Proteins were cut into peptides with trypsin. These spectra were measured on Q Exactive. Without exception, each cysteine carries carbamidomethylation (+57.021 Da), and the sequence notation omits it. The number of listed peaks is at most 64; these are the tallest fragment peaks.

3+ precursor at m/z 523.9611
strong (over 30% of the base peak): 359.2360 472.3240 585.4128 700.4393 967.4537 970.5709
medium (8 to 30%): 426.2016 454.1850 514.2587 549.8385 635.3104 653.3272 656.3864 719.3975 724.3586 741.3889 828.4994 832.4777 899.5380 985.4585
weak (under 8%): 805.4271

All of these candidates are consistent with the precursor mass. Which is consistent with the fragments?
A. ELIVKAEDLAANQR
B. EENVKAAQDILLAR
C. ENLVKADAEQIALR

Option: B; peptide: EENVKAAQDILLAR. Match counts for b and y ions: 0 for A, 10 for B and 2 for C.

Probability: 0.99
Annotated peaks: y3 359.2360 | b4-H2O 454.1850 | y4 472.3240 | y10 2+ 549.8385 | y5 585.4128 | b6-H2O 653.3272 | y12 2+ 656.3864 | y6 700.4393 | b7-H2O 724.3586 | y7 828.4994 | y8 899.5380 | b9-H2O 967.4537 | y9 970.5709 | b9 985.4585